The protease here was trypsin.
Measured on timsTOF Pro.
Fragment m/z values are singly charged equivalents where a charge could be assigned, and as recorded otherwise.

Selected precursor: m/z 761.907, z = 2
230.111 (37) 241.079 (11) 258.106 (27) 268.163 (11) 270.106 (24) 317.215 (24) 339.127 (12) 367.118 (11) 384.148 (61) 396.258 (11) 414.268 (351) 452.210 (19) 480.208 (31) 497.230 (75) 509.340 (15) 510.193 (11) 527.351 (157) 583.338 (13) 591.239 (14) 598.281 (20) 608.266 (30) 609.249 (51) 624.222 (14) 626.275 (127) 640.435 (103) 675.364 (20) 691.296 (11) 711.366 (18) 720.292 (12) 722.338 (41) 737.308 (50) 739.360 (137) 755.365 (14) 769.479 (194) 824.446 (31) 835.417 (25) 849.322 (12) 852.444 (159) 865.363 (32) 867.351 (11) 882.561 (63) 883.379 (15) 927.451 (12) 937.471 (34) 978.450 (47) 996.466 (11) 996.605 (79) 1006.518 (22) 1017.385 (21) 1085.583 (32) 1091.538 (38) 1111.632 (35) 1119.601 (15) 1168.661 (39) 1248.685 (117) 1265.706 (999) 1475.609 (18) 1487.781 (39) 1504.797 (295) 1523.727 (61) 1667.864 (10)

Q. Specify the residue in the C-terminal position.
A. It is lysine (K).

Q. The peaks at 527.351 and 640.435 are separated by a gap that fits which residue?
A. The observed gap, 113.084, agrees with the residue mass of leucine or isoleucine (L/I), 113.084.

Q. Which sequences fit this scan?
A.
1) QEPGDNLEILPGLK [0.99]

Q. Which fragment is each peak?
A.
* 317.215 = y3
* 414.268 = y4
* 527.351 = y5
* 640.435 = y6
* 769.479 = y7
* 882.561 = y8
* 996.605 = y9
* 1111.632 = y10
* 1168.661 = y11
* 1265.706 = y12
* 258.106 = b2
* 883.379 = b8
* 996.466 = b9
* 396.258 = y4-H2O
* 1248.685 = y12-NH3
* 241.079 = b2-NH3
* 624.222 = b6-NH3
* 737.308 = b7-NH3
* 865.363 = b8-H2O
* 978.450 = b9-H2O
* 1091.538 = b10-H2O
* 230.111 = a2
* 268.163 = LPG internal
* 270.106 = PGD internal
* 384.148 = PGDN internal
* 497.230 = PGDNL internal
* 626.275 = PGDNLE internal

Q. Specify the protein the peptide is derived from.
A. Epididymal secretory glutathione peroxidase (Gpx5, P21765), residues 107 to 120.

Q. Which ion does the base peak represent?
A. That peak, m/z 1265.706, is y12: the last 12 residues (PGDNLEILPGLK), charge 1+.